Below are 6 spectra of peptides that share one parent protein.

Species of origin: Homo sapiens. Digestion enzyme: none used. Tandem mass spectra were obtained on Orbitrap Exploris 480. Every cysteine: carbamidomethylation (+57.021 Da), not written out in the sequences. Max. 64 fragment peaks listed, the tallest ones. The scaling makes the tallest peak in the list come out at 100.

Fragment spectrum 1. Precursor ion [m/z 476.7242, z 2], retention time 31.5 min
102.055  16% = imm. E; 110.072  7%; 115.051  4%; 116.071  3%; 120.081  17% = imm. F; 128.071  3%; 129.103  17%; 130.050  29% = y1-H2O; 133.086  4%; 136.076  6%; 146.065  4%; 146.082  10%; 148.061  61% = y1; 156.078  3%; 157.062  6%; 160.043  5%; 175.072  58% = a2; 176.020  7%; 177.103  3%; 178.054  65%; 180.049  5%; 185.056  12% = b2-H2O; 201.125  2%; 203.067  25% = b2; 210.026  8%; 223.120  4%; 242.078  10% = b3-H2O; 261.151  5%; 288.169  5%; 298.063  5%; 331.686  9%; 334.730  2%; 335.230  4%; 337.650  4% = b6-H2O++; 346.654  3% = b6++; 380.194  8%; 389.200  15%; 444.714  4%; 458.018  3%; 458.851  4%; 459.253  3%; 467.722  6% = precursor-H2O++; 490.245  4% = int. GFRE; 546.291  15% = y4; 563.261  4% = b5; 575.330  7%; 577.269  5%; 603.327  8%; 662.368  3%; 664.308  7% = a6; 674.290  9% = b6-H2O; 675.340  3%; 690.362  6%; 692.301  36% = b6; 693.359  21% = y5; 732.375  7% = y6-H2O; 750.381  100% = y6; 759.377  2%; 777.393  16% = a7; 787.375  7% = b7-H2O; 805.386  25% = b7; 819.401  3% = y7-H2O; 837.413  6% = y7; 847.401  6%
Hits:
* DSGFREIE (0.99)

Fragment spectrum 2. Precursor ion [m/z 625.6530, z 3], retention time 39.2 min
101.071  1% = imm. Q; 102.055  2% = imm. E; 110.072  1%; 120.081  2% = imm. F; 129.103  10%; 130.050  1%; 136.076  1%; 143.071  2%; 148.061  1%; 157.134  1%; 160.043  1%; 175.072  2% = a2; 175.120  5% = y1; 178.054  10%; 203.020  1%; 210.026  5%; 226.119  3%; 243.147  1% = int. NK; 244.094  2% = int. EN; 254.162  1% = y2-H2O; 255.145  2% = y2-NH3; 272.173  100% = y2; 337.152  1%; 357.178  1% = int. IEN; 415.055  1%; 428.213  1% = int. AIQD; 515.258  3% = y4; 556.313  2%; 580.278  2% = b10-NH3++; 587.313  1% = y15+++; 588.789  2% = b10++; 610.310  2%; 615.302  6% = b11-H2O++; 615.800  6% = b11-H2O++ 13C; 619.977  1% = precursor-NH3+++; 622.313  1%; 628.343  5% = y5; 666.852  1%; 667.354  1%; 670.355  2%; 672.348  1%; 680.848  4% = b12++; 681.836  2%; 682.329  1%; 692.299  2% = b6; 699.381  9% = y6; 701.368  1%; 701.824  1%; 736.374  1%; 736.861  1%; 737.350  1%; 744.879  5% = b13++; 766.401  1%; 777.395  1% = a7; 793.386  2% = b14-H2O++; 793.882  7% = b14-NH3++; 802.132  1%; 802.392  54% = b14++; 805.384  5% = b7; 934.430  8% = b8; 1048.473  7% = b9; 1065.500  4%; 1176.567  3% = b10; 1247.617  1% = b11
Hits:
* DSGFREIENKAIQDPR (0.99)

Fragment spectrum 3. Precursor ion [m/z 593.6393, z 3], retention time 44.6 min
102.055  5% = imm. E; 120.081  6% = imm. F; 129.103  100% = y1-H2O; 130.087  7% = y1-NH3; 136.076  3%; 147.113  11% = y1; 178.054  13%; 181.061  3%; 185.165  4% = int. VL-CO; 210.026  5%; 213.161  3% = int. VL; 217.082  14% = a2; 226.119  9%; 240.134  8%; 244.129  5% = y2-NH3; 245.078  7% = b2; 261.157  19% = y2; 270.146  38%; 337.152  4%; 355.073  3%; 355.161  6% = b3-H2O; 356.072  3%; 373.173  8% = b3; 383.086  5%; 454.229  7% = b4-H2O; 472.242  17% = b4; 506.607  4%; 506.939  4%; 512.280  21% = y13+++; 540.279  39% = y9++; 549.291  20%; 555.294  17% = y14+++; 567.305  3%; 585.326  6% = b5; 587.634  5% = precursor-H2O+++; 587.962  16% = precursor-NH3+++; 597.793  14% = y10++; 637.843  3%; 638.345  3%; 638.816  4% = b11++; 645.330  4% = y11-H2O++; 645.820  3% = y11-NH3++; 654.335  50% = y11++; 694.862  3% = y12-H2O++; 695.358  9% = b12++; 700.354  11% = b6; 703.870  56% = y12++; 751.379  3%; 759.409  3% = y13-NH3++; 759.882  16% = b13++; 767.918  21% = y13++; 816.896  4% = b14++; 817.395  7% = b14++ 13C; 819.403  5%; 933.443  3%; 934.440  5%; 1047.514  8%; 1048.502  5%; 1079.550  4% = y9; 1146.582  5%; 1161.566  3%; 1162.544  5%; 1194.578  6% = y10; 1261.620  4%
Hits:
* DEKVLDSGFREIENK (0.99)

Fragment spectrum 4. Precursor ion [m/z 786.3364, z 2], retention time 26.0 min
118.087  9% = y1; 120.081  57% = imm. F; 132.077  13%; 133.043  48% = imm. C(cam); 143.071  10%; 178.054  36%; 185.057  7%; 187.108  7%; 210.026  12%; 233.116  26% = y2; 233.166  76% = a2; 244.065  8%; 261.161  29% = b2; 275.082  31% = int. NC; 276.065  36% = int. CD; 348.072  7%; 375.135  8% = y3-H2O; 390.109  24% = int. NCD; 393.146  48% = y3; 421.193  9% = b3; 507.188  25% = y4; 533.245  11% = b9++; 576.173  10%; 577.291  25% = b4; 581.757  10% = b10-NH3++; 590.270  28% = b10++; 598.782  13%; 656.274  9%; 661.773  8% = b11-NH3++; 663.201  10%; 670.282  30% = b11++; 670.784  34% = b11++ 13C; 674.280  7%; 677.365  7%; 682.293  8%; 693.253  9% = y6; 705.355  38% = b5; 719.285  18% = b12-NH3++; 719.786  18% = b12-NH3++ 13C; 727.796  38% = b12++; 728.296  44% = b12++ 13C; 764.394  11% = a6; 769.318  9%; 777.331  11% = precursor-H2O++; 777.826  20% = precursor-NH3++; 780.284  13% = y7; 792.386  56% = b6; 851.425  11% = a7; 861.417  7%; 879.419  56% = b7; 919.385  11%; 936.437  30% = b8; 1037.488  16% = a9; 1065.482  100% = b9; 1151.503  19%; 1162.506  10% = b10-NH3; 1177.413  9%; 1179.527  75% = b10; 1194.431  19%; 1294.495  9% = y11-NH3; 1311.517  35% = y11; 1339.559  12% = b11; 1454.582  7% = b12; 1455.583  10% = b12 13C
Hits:
* FLCRQSSGENCDV (0.99)

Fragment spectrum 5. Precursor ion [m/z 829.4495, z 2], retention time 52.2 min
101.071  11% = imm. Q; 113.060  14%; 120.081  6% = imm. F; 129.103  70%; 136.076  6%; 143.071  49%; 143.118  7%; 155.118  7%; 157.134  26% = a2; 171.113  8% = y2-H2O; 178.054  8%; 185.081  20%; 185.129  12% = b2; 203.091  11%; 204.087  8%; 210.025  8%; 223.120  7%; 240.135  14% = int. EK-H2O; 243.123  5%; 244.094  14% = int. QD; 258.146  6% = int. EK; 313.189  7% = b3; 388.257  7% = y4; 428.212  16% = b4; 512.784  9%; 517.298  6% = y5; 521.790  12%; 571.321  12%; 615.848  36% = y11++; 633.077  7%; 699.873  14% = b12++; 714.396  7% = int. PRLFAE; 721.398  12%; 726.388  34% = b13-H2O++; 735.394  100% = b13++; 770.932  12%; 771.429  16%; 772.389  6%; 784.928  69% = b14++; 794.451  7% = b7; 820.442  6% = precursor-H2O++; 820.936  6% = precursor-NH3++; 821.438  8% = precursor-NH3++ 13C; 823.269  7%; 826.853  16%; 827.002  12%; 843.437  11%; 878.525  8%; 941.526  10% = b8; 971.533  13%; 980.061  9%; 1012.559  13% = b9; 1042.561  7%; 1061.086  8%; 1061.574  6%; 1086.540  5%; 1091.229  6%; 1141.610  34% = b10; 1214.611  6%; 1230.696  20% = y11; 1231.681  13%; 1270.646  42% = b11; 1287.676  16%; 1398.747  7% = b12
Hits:
* AIQDPRLFAEEKAVA (0.99)

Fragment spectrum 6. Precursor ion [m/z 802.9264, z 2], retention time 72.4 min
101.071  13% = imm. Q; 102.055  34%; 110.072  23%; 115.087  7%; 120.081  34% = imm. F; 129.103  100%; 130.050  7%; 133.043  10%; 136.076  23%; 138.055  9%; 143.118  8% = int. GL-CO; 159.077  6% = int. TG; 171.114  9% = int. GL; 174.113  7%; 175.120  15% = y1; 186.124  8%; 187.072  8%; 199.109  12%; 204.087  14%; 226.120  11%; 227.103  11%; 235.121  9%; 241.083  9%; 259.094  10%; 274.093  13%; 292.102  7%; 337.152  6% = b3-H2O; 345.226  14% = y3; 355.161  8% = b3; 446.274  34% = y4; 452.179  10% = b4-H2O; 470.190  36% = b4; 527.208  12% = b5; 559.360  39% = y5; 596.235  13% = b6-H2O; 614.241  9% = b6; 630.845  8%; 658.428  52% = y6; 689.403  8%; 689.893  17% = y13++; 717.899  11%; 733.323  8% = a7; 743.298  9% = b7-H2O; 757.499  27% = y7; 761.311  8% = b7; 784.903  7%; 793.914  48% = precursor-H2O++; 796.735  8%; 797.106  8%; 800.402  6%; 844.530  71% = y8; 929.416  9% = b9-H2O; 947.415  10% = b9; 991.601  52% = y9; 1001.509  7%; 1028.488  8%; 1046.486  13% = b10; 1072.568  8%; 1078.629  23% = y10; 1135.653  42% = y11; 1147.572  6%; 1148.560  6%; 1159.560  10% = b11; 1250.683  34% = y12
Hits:
* [Gln->pyro-Glu]-QDKDGSFSVVITGLR (0.90)

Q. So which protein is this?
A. Polymeric immunoglobulin receptor (PIGR, P01833).

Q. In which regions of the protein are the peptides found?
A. FLCRQSSGENCDV (269-281), QDKDGSFSVVITGLR (302-316), DEKVLDSGFREIENK (583-597), DSGFREIE (588-595), DSGFREIENKAIQDPR (588-603), AIQDPRLFAEEKAVA (598-612).

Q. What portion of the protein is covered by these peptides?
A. 58 of its 764 residues (8%).